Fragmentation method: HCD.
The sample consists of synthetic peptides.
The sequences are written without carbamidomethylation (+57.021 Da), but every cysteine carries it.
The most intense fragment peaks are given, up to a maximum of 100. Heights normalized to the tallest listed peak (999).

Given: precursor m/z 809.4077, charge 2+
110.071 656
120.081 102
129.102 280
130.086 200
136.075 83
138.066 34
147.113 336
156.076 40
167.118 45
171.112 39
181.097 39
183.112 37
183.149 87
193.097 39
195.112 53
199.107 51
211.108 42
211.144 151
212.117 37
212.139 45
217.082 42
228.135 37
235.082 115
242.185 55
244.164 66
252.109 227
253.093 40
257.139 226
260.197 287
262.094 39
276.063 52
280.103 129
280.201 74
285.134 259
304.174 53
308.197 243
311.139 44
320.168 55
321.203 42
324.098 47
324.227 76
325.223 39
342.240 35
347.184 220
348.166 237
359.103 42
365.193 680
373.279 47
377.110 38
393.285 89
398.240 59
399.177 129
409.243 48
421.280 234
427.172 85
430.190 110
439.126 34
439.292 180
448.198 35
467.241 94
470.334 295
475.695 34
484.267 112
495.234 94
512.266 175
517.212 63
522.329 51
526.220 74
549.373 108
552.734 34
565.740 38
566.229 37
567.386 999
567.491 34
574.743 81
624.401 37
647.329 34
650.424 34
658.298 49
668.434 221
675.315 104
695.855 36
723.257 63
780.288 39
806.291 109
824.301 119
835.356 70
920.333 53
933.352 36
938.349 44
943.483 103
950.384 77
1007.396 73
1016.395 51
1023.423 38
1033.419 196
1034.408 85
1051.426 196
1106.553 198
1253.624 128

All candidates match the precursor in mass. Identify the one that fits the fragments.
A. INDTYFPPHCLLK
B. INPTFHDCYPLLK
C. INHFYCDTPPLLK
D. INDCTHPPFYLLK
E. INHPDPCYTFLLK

INHFYCDTPPLLK, listed as C. A count of matched b and y ions gives 5 for A, 8 for B, 18 for C, 5 for D and 7 for E.

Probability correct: 99%
What each peak is: y5 = 567.39, b3 = 365.19, imm H = 110.07, y1 = 147.11, y4 = 470.33, y2 = 260.20, y1-H2O = 129.10, HF internal = 285.13, PPL internal = 308.20, b3-NH3 = 348.17, PPLL internal = 421.28, NH internal = 252.11, HF-CO internal = 257.14, y6 = 668.43, b3-H2O = 347.18, y1-NH3 = 130.09, y9 = 1106.55, b8-H2O = 1033.42, b8 = 1051.43, b4 = 512.27, PL internal = 211.14, NHF internal = 399.18, y10 = 1253.62, a4 = 484.27, y8 = 943.48, imm F = 120.08, b4-NH3 = 495.23, PL-CO internal = 183.15, b8-NH3 = 1034.41, imm Y = 136.08, b9++ = 574.74, b7 = 950.38, PLL internal = 324.23, b8++ = 526.22, b6 = 835.36, b8-H2O++ = 517.21, y2-H2O = 242.19, PP internal = 195.11, CD internal = 276.06, TP internal = 199.11, b5-NH3 = 658.30, TPPL internal = 409.24, y3 = 373.28, PP-CO internal = 167.12, FY internal = 311.14, DT internal = 217.08, CDT-H2O internal = 359.10, b2-NH3 = 211.11, TP-H2O internal = 181.10, TP-CO internal = 171.11, CDT internal = 377.11, b9-H2O++ = 565.74, b9-NH3++ = 566.23, b2 = 228.14, b7-NH3 = 933.35, HFY internal = 448.20, y6-H2O = 650.42, YCD internal = 439.13, b7++ = 475.70